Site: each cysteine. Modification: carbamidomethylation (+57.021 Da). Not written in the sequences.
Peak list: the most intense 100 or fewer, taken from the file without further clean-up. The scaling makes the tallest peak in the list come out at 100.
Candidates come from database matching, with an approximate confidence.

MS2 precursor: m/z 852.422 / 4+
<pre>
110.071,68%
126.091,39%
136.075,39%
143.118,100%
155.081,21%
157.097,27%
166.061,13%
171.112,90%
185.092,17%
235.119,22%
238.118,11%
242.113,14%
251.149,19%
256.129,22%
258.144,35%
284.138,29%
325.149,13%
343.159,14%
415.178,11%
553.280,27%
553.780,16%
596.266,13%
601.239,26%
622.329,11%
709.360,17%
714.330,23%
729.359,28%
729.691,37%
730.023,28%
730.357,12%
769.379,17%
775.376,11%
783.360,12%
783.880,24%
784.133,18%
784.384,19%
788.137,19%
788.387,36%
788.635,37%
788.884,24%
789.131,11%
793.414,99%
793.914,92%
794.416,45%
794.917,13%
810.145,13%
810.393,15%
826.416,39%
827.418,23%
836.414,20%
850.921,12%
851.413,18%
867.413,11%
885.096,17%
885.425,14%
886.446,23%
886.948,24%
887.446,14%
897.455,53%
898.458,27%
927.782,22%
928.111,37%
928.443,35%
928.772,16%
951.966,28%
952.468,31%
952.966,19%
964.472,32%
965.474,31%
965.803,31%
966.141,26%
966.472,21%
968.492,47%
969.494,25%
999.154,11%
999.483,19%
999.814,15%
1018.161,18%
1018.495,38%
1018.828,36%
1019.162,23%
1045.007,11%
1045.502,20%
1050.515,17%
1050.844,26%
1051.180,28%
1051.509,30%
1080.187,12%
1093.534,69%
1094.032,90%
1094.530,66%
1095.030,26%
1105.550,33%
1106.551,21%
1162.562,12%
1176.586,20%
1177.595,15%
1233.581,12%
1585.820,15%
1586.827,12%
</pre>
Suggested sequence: AVSPGTIETDIHPWMADPAAK(+42.01)AHAAGFSVFNR (confidence 0.99)
Modifications: acetylation on K21 | Share of listed intensity explained: 81% | Backbone bonds with an ion: 16 of 31 | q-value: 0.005 | Source protein: 3-oxoacyl-[acyl-carrier protein] reductase (SCO6282, Q93S07) | Residues: 197-228 | Taxon: Streptomyces coelicolor | Order taken from the database: A1-V2, T6-I7, E8-H12, A16-D17, P18-K21, G26-F27, S28-R32
Fragment assignments:
| m/z | ion |
|---|---|
| 110.071 | imm(H) |
| 126.091 | imm(K(ac)-NH3) |
| 143.118 | a(2) |
| 155.081 | PG internal |
| 157.097 | SP-CO internal |
| 171.112 | b(2) |
| 185.092 | SP internal |
| 235.119 | HP internal |
| 238.118 | PGT-H2O internal |
| 242.113 | SPG internal |
| 251.149 | IH internal |
| 256.129 | PGT internal |
| 258.144 | b(3) |
| 284.138 | PW internal |
| 343.159 | SPGT internal |
| 415.178 | PWM internal |
| 553.280 | y(10)++ |
| 553.780 | y(10)++ iso1 |
| 601.239 | PWMAD internal |
| 622.329 | y(5) |
| 729.359 | y(20)+++ |
| 729.691 | y(20)+++ iso1 |
| 730.023 | y(20)+++ iso2 |
| 730.357 | y(20)+++ iso3 |
| 788.137 | y(29)++++ |
| 788.387 | y(29)++++ iso1 |
| 788.635 | y(29)++++ iso2 |
| 788.884 | y(29)++++ iso3 |
| 793.414 | y(15)++ |
| 793.914 | y(15)++ iso1 |
| 794.416 | y(15)++ iso2 |
| 794.917 | y(15)++ iso3 |
| 826.416 | y(7) |
| 827.418 | y(7) iso1 |
| 886.446 | y(17)++ |
| 886.948 | y(17)++ iso1 |
| 887.446 | y(17)++ iso2 |
| 897.455 | y(8) |
| 898.458 | y(8) iso1 |
| 927.782 | y(25)+++ |
| 928.111 | y(25)+++ iso1 |
| 928.443 | y(25)+++ iso2 |
| 928.772 | y(25)+++ iso3 |
| 951.966 | y(18)++ |
| 952.468 | y(18)++ iso1 |
| 952.966 | y(18)++ iso2 |
| 968.492 | y(9) |
| 969.494 | y(9) iso1 |
| 999.154 | y(27)+++ |
| 999.483 | y(27)+++ iso1 |
| 999.814 | y(27)+++ iso2 |
| 1018.161 | y(28)+++ |
| 1018.495 | y(28)+++ iso1 |
| 1018.828 | y(28)+++ iso2 |
| 1019.162 | y(28)+++ iso3 |
| 1045.007 | y(19)++ |
| 1045.502 | y(19)++ iso1 |
| 1050.515 | y(29)+++ |
| 1050.844 | y(29)+++ iso1 |
| 1051.180 | y(29)+++ iso2 |
| 1051.509 | y(29)+++ iso3 |
| 1093.534 | y(20)++ |
| 1094.032 | y(20)++ iso1 |
| 1094.530 | y(20)++ iso2 |
| 1095.030 | y(20)++ iso3 |
| 1105.550 | y(10) |
| 1106.551 | y(10) iso1 |
| 1176.586 | y(11) |
| 1177.595 | y(11) iso1 |
| 1585.820 | y(15) |
| 1586.827 | y(15) iso1 |

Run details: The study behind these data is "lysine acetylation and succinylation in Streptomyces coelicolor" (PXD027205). Species sampled: Streptomyces coelicolor. The sample: strain: M145; material: mycelium cells; medium: TSB with 50 mM glucose; time: log phase, 2 days. The proteins were cleaved with trypsin. For these measurements the instrument was Q Exactive HF-X and fragmentation was done by HCD.